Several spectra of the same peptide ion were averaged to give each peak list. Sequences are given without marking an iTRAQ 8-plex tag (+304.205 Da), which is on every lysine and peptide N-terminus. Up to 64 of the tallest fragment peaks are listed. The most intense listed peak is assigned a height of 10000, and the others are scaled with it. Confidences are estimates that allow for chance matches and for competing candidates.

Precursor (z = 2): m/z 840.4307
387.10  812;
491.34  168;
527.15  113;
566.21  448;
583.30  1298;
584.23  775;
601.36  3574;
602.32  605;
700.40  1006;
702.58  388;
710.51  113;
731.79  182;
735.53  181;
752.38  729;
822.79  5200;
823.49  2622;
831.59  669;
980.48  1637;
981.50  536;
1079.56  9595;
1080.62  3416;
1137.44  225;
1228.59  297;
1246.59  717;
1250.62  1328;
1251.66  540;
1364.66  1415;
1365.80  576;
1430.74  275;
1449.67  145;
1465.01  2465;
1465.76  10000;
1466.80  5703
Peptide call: EGNFDLVGNNTPV
Match confidence: very high, 99%
Modified residues: only the fixed ones
Cleavages seen: 8 of 12
Stretches of unproven order: N3-F4, D5-L6, G8-N9, P12-V13
Fragment ions:
1465.76: b11
1079.56: b7
1466.80: b11 iso1
601.36: y6
1080.62: b7 iso1
980.48: b6
1364.66: b10
1250.62: b9
583.30: y6-H2O
700.40: y7
752.38: b4
1246.59: y12
831.59: precursor-H2O^2
602.32: y6 iso1
1365.80: b10 iso1
1251.66: b9 iso1
981.50: b6 iso1
1228.59: y12-H2O
491.34: b2

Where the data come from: The sample originates from Arabidopsis thaliana. Tandem mass spectra were obtained by CID. The fragment scans are low resolution (about ±0.5 m/z).